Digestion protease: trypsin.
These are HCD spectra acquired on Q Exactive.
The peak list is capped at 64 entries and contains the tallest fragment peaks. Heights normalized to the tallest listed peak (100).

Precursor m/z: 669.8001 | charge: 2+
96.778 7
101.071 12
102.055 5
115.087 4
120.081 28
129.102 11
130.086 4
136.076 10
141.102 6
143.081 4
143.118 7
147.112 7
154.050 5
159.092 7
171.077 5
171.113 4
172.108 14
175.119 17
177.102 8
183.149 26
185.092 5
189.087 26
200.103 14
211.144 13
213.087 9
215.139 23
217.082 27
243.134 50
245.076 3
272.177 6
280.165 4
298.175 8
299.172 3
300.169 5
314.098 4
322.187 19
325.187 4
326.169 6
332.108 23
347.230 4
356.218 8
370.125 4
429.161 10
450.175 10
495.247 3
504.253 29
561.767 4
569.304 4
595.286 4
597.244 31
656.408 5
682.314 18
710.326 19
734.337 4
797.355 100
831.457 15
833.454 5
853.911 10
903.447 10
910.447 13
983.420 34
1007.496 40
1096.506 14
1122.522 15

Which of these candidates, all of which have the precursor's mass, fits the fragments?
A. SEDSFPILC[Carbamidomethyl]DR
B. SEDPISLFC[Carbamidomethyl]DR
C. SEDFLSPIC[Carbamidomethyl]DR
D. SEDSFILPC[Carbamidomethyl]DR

Answer: B (SEDPISLFC[Carbamidomethyl]DR). b and y ion matches: 8 for A, 13 for B, 8 for C and 8 for D.

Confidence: 90%
Fragment assignments:
mz,ion
175.12,y1 +R
450.18,y3 +C[Carbamidomethyl]D
597.24,y4 +F
710.33,y5 +L
797.36,y6 +S
910.45,y7 +I
1007.50,y8 +P
504.25,y8^2
1122.52,y9 +D
561.77,y9^2
217.08,b2 +SE
332.11,b3 +D
429.16,b4 +P
495.25,y8-H2O^2
314.10,b3-H2O
189.09,a2
183.15,internal PI-CO
185.09,internal DP-CO
211.14,internal PI
213.09,internal DP
245.08,internal ED
280.17,internal PIS-H2O
298.18,internal PIS
326.17,internal DPI
102.06,Imm-E
120.08,Imm-F